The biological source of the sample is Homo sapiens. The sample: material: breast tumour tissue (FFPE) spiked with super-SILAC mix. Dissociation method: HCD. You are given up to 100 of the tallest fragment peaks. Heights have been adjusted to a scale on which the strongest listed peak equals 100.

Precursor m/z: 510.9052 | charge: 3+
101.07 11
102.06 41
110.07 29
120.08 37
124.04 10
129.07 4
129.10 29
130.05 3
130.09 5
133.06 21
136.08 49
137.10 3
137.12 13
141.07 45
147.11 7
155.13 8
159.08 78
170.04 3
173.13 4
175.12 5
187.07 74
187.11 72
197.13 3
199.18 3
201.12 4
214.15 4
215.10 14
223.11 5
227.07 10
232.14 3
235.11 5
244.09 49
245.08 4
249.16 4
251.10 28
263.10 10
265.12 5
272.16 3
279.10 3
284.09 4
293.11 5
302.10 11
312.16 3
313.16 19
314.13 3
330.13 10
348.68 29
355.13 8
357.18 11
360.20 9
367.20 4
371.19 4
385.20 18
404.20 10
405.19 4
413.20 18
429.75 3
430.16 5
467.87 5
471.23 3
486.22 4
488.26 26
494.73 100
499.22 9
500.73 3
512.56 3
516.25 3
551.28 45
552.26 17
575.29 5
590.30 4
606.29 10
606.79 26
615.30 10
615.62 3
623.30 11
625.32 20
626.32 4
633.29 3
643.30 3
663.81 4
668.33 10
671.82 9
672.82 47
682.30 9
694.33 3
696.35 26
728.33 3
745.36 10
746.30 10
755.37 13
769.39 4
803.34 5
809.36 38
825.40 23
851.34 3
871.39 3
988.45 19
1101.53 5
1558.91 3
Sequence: GEDQIYEAHQQGR - 99%
Modifications: none
Theoretical neutral mass: 1529.6859 Da
Intensity explained: 58%
Backbone bonds with an ion: 11 of 12
Protein: Marginal zone B- and B1-cell-specific protein (MZB1, Q8WU39)
Residues: 151-163
Precursor neutral mass: 1529.694 Da
Identified fragments: 175.12 [y1] | 232.14 [y2] | 360.20 [y3] | 488.26 [y4] | 625.32 [y5] | 313.16 [y5++] | 696.35 [y6] | 348.68 [y6++] | 825.40 [y7] | 413.20 [y7++] | 988.45 [y8] | 494.73 [y8++] | 1101.53 [y9] | 551.28 [y9++] | 615.30 [y10++] | 672.82 [y11++] | 187.07 [b2] | 302.10 [b3] | 430.16 [b4] | 471.23 [y4-NH3] | 404.20 [y7-H2O++] | 486.22 [y8-NH3++] | 606.29 [y10-H2O++] | 606.79 [y10-NH3++] | 663.81 [y11-H2O++] | 728.33 [y12-H2O++] | 284.09 [b3-H2O] | 159.08 [a2] | 227.07 [internal ED-H2O] | 244.09 [internal DQ] | 245.08 [internal ED] | 265.12 [internal YE-CO] | 293.11 [internal YE] | 357.18 [internal DQI] | 101.07 [Imm-Q] | 102.06 [Imm-E] | 110.07 [Imm-H] | 136.08 [Imm-Y]